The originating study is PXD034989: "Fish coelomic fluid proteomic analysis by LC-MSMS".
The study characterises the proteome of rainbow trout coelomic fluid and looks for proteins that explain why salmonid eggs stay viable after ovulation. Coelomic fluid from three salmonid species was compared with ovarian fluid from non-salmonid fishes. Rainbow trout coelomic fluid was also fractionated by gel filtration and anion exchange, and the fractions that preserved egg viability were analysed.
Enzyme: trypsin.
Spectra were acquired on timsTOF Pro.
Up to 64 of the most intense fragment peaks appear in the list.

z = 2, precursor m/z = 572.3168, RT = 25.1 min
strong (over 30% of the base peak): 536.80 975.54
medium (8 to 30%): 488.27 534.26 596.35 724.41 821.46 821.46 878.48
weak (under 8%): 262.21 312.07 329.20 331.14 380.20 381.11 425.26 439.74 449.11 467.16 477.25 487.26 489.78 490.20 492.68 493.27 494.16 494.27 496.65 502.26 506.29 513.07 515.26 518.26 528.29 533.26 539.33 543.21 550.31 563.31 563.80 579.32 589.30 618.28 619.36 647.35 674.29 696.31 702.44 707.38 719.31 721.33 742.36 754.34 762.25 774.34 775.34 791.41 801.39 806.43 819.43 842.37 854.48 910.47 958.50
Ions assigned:
y3	329.20
y5	539.33
y6	596.35
y7	724.41
y8	821.46
y9	878.48
y9^2	439.74
y10	975.54
y10^2	488.27
y11^2	536.80
y6-17	579.32
y7-17	707.38
y10-17	958.50
parent-18^2	563.31
parent-17^2	563.80
Proposed peptide: APPGPQGPIGPR, probability 0.99
Mods: none
Chemical formula: C51H82N16O14
Calculated mass: 1142.6196 Da
Precursor mass error: -0.5 ppm
Measured neutral mass: 1142.619 Da
Order not shown by the fragments: P8-I9, G10-R12